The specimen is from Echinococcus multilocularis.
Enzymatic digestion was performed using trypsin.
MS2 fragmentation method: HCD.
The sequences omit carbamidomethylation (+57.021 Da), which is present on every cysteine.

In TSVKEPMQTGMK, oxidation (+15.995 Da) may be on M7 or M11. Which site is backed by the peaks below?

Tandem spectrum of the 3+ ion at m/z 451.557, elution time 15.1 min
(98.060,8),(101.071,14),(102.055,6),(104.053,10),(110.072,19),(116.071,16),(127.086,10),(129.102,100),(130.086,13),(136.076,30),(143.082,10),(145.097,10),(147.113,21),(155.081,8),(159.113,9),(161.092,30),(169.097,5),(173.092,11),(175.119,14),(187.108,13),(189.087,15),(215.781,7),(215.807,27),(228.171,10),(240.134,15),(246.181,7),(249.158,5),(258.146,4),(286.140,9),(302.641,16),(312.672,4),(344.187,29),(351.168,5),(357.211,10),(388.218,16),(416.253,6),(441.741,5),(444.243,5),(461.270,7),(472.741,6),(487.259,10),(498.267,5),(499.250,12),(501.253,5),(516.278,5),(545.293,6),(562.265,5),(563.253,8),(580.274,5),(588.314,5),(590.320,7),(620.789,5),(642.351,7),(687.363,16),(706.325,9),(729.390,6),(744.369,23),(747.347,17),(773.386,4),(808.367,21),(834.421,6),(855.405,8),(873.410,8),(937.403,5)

The modification resides on M11; written in full, TSVKEPMQTGM(ox)K. Take y3 at 351.168, y5 at 580.274 and b7 at 773.386: this evidence fits M11 and not M7.

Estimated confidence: very strong
Peak labels:
  101.071 imm Q
  102.055 imm E
  104.053 imm M
  129.102 y1-H2O
  130.086 y1-NH3
  147.113 y1
  161.092 a2
  189.087 b2
  312.672 b6-H2O++
  351.168 y3
  357.211 int. VKE
  388.218 y4-CH4SO
  416.253 b4
  444.243 int. SVKE
  516.278 y5-CH4SO
  545.293 b5
  562.265 y5-H2O
  563.253 y5-NH3
  580.274 y5
  642.351 b6
  744.369 y7-CH4SO
  773.386 b7
  808.367 y7
  873.410 y8-CH4SO
  937.403 y8